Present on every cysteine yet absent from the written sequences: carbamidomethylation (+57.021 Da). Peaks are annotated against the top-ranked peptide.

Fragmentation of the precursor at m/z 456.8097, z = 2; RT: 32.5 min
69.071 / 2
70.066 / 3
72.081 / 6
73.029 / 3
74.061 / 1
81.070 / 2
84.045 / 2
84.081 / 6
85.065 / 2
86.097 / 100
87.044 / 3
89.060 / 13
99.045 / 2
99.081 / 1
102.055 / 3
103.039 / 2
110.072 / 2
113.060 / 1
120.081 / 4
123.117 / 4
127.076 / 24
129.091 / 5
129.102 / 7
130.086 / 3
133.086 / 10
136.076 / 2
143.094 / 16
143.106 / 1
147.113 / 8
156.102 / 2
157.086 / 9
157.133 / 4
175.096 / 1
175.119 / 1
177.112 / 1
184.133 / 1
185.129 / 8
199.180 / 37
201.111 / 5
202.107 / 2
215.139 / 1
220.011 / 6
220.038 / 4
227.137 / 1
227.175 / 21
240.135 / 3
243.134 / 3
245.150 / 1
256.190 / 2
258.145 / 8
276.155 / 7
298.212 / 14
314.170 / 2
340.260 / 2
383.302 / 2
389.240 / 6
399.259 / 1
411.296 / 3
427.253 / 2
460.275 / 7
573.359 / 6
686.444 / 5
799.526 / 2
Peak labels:
  147.113 y1
  276.155 y2
  389.240 y3
  460.275 y4
  573.359 y5
  686.444 y6
  799.526 y7
  227.175 b2
  340.260 b3
  129.102 y1-18
  130.086 y1-17
  258.145 y2-18
  199.180 a2
  157.133 int. LA-28
  185.129 int. LA
  215.139 int. LE-28
  243.134 int. LE
  298.212 int. ILA
  314.170 int. ALE
  411.296 int. LILA
  427.253 int. LALE
  84.045 E-18 immonium
  84.081 K-17 immonium
  86.097 L/I immonium
  102.055 E immonium
Likeliest peptide: LLILALEK, probability 99%
Mods: none
Chemical formula: C44H81N9O11
Calculated monoisotopic mass: 911.6056 Da
Precursor error: -0.8 ppm
Explained intensity: 63%
Bonds covered: 7 of 7
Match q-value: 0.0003
Protein: Pre-mRNA-processing-splicing factor 8, putative (PF3D7_0405400, Q8I1X5)
Position in protein: 1385-1392
Organism: Plasmodium falciparum
Precursor neutral mass: 911.605 Da

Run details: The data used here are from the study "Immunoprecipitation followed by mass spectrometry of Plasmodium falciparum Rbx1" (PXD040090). Organism: Plasmodium falciparum 3D7. Recorded for this sample: genotype: episomal PfRbx1-myc expression; treatment: Myc-Trap immunoprecipitation; extract: anti-Myc immunoprecipitate eluate. Digestion was done with trypsin. Fragmentation by HCD; spectra measured on Q Exactive HF.